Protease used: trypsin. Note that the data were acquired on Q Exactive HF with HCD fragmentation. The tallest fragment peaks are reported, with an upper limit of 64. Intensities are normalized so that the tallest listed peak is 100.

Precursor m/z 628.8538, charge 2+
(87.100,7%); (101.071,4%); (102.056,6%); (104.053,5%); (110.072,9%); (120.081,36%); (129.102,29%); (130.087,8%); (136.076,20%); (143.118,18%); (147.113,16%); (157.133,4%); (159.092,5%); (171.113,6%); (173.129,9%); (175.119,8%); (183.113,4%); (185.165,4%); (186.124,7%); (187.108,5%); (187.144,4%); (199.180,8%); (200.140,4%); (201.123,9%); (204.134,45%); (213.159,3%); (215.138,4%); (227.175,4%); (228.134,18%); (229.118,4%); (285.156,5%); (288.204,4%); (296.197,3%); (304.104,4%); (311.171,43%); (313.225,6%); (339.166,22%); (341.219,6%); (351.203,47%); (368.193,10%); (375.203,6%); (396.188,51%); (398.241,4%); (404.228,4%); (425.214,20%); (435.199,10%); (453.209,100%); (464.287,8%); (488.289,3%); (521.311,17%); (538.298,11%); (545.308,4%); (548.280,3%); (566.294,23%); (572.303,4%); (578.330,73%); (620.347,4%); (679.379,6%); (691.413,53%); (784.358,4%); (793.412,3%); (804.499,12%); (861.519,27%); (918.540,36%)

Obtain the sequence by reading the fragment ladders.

Precursor at m/z 628.8538 and 2+, hence neutral mass 1255.693 Da.

The y ladder begins at 19.018 (water plus a proton) and is read from the C-terminus:
y1 147.113: +128.095 = K
y2 204.134: +57.021 = G
y3 351.203: +147.069 = F
y4 464.287: +113.084 = L/I
y5 521.311: +57.024 = G
y6 578.330: +57.019 = G
y7 691.413: +113.083 = L/I
y8 804.499: +113.086 = L/I
y9 861.519: +57.020 = G
y10 918.540: +57.021 = G
Mass difference, last y ion to MH+: 338.16 = residues not identified by this step

b series, reading in from the N-terminus, initial value a proton (1.007):
b 339.166: +338.159 = residues not identified by this step
b 396.188: +57.022 = G
b 453.209: +57.021 = G
b 566.294: +113.085 = L/I
b 679.379: +113.085 = L/I

Reading, N- to C-terminus: <338.159>GGLLGGLFGK (unresolved stretches are given as masses). Mass does not tell L from I, so L stands for either.

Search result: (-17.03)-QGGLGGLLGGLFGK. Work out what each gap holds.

338.159 = (-17.03)-QGGL (calculated 338.159)
The peptide's calculated mass is 1255.692 Da.

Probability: 99%
Peak identities: 453.209 is b6; 578.330 is y6; 691.413 is y7; 396.188 is b5; 351.203 is y3; 204.134 is y2; 311.171 is a4; 120.081 is immonium F; 918.540 is y10; 129.102 is y1-18; 861.519 is y9; 566.294 is b7; 339.166 is b4; 425.214 is a6; 143.118 is internal GL-28; 228.134 is internal GGL; 521.311 is y5; 147.113 is y1; 804.499 is y8; 538.298 is a7; 435.199 is b6-18; 368.193 is a5; 464.287 is y4; 199.180 is internal LL-28; 130.087 is y1-17; 186.124 is y2-18; 341.219 is internal LGGL; 679.379 is b8; 375.203 is internal GGLF; 171.113 is internal GL; 285.156 is internal GGLG; 187.108 is y2-17; 101.071 is immonium Q; 227.175 is internal LL; 548.280 is b7-18